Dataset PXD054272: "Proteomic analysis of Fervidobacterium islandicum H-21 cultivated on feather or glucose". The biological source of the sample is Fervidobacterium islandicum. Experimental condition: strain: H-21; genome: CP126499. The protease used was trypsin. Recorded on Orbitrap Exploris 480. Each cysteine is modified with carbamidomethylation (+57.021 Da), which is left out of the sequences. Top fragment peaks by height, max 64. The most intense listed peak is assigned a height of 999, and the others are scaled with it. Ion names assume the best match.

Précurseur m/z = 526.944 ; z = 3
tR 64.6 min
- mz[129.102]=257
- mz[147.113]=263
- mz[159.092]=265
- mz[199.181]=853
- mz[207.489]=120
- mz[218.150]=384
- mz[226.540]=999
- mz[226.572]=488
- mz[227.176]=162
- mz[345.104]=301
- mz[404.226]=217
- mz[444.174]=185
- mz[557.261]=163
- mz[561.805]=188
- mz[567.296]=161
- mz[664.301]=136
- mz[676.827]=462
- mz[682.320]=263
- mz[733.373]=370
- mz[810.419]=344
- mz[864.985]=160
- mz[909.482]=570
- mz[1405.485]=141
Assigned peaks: y1 +K at 147.113, y2 +A at 218.150, y3 +W at 404.226, y4 +Y at 567.296, y5 +D at 682.320, y6 +K at 810.419, y7 +V at 909.482, y9^2 +NV at 561.805, y11^2 +DD at 676.827, y12^2 +L at 733.373, b2 +IL at 227.176, y1-H2O at 129.102, y5-H2O at 664.301, a2 at 199.181, int DDN at 345.104, int DDNV at 444.174, imm. W at 159.092
Proposed peptides:
* ILDDNVVKDYWAK (prob. 0.99)
Modified residues: none
Intensity explained: 72%
Backbone bonds with an ion: 10 of 12
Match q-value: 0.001
Protein: ABC transporter substrate-binding protein (NA23_09000, A0AAI8GDQ4)
Position in protein: 516-528
Neutral mass: 1577.810 Da
Stretches of unproven order: N5-V6